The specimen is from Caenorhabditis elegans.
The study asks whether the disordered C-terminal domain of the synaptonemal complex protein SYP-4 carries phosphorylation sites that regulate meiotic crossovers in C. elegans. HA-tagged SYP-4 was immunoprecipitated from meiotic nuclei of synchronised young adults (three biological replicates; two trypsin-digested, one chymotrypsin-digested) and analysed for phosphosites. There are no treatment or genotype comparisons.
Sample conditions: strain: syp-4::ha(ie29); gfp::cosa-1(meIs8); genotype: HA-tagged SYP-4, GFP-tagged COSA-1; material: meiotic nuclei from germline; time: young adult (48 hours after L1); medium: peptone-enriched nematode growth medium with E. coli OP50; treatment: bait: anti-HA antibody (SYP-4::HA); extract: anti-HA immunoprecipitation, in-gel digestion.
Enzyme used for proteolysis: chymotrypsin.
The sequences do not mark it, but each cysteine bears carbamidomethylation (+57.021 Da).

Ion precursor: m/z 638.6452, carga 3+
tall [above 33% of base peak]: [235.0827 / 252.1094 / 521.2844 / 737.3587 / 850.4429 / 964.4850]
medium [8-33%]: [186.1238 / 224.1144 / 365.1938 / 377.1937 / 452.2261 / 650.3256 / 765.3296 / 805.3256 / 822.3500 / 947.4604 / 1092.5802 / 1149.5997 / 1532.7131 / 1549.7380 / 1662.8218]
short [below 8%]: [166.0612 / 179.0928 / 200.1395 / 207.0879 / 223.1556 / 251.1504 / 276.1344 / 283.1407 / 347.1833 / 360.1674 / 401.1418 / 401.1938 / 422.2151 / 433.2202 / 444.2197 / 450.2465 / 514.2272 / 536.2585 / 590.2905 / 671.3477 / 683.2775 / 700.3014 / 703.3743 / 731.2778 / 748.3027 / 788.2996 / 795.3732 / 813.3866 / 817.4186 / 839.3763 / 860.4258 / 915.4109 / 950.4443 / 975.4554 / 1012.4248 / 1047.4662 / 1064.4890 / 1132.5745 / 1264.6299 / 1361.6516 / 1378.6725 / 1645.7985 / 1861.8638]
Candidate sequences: {"NHLGNNDGKNLSEARQF": "confident, 99%"}
Mods: none | Molecular formula: C79H124N28O28 | Calculated monoisotopic mass: 1912.9140 Da | Error: -0.1 ppm | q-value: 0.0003 | Taxon: Caenorhabditis elegans | Precursor neutral mass: 1912.914 Da
Assignments: 737.3587 is y6 | 964.4850 is y8 | 252.1094 is b2 | 850.4429 is y7 | 235.0827 is b2-NH3 | 521.2844 is y4 | 365.1938 is b3 | 650.3256 is y5 | 1149.5997 is y10 | 1662.8218 is y15 | 822.3500 is b8 | 1549.7380 is y14 | 947.4604 is y8-NH3 | 1532.7131 is y14-NH3 | 186.1238 is GK internal | 224.1144 is a2 | 1092.5802 is y9 | 765.3296 is b7 | 805.3256 is b8-NH3 | 1645.7985 is y15-NH3 | 450.2465 is y3 | 748.3027 is b7-NH3 | 347.1833 is b3-H2O | 1378.6725 is y12 | 251.1504 is HL internal | 950.4443 is b9 | 433.2202 is y3-NH3 | 1132.5745 is y10-NH3 | 422.2151 is b4 | 444.2197 is SEAR internal | 536.2585 is b5 | 1361.6516 is y12-NH3 | 276.1344 is y2-H2O | 223.1556 is HL-CO internal | 401.1418 is GNND internal | 1064.4890 is b10 | 1264.6299 is y11 | 1047.4662 is b10-NH3